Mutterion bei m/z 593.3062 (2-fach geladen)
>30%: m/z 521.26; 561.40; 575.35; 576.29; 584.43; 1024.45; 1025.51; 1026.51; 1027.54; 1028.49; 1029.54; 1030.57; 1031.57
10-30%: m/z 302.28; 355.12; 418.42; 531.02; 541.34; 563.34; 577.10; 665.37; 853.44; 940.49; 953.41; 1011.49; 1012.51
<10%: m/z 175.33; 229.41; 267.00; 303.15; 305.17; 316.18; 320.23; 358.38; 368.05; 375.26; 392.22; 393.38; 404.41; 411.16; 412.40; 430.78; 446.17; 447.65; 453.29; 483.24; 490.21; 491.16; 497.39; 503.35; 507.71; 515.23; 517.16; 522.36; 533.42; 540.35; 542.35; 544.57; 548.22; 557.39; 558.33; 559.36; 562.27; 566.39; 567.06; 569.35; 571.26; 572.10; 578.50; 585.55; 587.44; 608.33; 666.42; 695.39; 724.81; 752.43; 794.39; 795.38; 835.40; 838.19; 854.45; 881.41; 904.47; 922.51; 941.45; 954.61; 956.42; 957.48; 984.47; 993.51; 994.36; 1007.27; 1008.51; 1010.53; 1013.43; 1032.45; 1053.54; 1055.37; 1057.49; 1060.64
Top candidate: (tmtpro)-SESSGTSAR, probability 0.99
Modifications: a TMTpro tag on the N-terminus
Molecular formula: C40[13C]7H81N13[15N]2O20
Bonds covered: 8 of 8
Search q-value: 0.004
From protein: CDKN2A-interacting protein (Cdkn2aip, Q5U2X0)
Species: Rattus norvegicus
Observed mass: 1184.598 Da
Residues the ladder does not order: none
Explained peaks:
y3-NH3+	316.18
b1+	392.22
b2-H2O+	503.35
b2+	521.26
b2+ isotope	522.36
precursor-H2O++	584.43
b3+	608.33
y7+	665.37
y7+ isotope	666.42
b4+	695.39
b5+	752.43
y8+	794.39
y8+ isotope	795.38
b6-H2O+	835.40
b6+	853.44
b6+ isotope	854.45
b7-H2O+	922.51
b7+	940.49
b7+ isotope	941.45
b8-H2O+	993.51
b8-H2O+ isotope	994.36
b8+	1011.49

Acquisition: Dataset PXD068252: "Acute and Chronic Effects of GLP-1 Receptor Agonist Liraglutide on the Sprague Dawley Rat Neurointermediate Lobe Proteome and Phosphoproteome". The origin of the sample is Rattus norvegicus. Sample conditions: material: neurointermediate lobe of pituitary; strain: Sprague Dawley; fraction: 10. Proteolysis was carried out with trypsin. Instrument: Orbitrap Fusion Lumos (fragmentation by CID). Low-resolution MS/MS; allow 0.5 m/z on fragment masses.